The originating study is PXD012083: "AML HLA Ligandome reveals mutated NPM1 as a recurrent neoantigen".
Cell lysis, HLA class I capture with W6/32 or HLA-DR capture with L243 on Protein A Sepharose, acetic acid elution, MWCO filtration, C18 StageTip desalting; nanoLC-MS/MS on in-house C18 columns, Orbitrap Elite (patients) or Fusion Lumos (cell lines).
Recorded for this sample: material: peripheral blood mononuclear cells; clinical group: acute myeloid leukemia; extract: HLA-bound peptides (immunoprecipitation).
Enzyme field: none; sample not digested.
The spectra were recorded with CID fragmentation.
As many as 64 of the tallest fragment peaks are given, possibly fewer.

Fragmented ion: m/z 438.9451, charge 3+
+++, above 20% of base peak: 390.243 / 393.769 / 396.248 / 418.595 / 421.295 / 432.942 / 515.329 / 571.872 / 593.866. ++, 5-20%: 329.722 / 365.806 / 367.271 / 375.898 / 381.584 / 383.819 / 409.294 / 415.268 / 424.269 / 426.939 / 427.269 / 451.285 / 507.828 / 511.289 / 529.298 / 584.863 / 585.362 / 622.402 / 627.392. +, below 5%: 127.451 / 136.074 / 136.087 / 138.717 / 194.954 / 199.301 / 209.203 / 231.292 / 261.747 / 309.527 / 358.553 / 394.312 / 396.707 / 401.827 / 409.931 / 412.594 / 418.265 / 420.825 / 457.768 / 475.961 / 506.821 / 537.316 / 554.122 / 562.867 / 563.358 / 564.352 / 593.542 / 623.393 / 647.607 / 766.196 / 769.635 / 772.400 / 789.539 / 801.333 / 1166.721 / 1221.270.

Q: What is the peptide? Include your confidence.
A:
* ATLKDITRRLK (99%)

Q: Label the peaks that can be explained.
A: 432.942 = precursor-H2O 3+, 393.769 = y6 2+, 571.872 = y9 2+, 515.329 = y8 2+, 529.298 = b5, 415.268 = y10 3+, 451.285 = y7 2+, 381.584 = y9 3+, 585.362 = b10 2+ isotope, 584.863 = b10 2+, 622.402 = y10 2+, 511.289 = b5-H2O, 563.358 = y9-NH3 2+, 506.821 = y8-NH3 2+, 562.867 = y9-H2O 2+